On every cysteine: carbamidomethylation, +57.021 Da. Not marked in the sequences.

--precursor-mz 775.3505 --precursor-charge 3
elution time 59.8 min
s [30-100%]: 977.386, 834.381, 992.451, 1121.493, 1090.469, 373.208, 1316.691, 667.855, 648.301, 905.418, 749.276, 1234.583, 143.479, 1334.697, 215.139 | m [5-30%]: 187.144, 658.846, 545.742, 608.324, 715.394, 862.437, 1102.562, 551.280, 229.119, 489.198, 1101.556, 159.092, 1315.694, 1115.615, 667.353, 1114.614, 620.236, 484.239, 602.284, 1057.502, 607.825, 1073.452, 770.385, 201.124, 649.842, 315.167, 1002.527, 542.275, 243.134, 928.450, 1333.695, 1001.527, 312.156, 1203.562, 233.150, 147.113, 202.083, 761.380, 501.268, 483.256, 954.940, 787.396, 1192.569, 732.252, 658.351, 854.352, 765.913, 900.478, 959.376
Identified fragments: 147.113 (y1 +K); 373.208 (y3 +PE); 501.268 (y4 +Q); 648.301 (y5 +M[Oxidation]); 834.381 (y6 +W); 905.418 (y7 +A); 992.451 (y8 +S); 1121.493 (y9 +E); 1234.583 (y10 +I); 620.236 (b6); 749.276 (b7 +E); 977.386 (b9 +LD); 1090.469 (b10 +I); 1203.562 (b11 +I); 483.256 (y4-H2O); 484.239 (y4-NH3); 770.385 (y6-CH4SO); 928.450 (y8-CH4SO); 1057.502 (y9-CH4SO); 732.252 (b7-NH3); 959.376 (b9-H2O); 1073.452 (b10-NH3); 201.124 (LD-CO internal); 215.139 (EL-CO internal); 229.119 (LD internal); 243.134 (EL internal); 159.092 (Imm-W)
Putative peptide: TM[Oxidation]ADNAELDIIESAWM[Oxidation]QPEK (99%)
Modifications: oxidation on M2 and oxidation on M16
Calculated mass: 2323.0348 Da
Mass error: -2.2 ppm
Intensity explained: 55%
Protein: Chromosome condensation protein dpy-27 (dpy-27, P48996)
Residues: 1045-1064
Observed mass: 2323.030 Da
Order not shown by the fragments: T1-A6, L8-D9, P18-E19

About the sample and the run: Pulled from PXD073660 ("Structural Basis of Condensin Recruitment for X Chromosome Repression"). The sample under study is from Caenorhabditis elegans. Conditions of this sample: treatment: BS3 cross-linking; dose: 0.5 mM BS3; extract: in-gel trypsin digest of cross-linked bands. Protease for the digest: trypsin. Recorded on Orbitrap Ascend.